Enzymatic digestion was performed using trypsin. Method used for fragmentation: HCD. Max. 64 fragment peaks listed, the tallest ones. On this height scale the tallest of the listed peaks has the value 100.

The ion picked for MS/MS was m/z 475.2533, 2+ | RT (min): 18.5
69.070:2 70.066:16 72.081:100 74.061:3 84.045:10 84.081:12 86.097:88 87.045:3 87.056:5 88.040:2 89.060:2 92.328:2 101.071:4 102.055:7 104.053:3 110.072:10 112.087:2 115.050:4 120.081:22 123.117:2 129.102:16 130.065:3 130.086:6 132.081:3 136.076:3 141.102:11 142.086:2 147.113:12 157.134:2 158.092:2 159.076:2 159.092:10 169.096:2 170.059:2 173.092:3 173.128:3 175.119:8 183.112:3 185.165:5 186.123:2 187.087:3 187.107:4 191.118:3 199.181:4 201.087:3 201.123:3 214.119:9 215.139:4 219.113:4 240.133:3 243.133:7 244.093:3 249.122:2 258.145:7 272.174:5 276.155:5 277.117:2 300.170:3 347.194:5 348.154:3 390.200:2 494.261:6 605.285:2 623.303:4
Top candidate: GGVIEFAEK
Posterior probability: 0.99
Chemical formula: C43H68N10O14 | Error: +0.4 ppm | Bond coverage: 7 of 8 | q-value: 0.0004 | Residues whose order the peaks leave open: none
Peak annotations:
- y1, 147.113
- y2, 276.155
- y3, 347.194
- y4, 494.261
- y5, 623.303
- b2, 115.050
- b3, 214.119
- y1-18, 129.102
- y1-17, 130.086
- y2-18, 258.145
- a2, 87.056
- a3, 186.123
- internal-AE-28, 173.092
- internal-FA-28, 191.118
- internal-AE, 201.087
- internal-IE-28, 215.139
- internal-FA, 219.113
- internal-IE, 243.133
- internal-EF-28, 249.122
- internal-EF, 277.117
- internal-EFA, 348.154
- internal-IEF, 390.200
- imm. V, 72.081
- imm. E-18, 84.045
- imm. K-17, 84.081
- imm. L/I, 86.097
- imm. E, 102.055
- imm. F, 120.081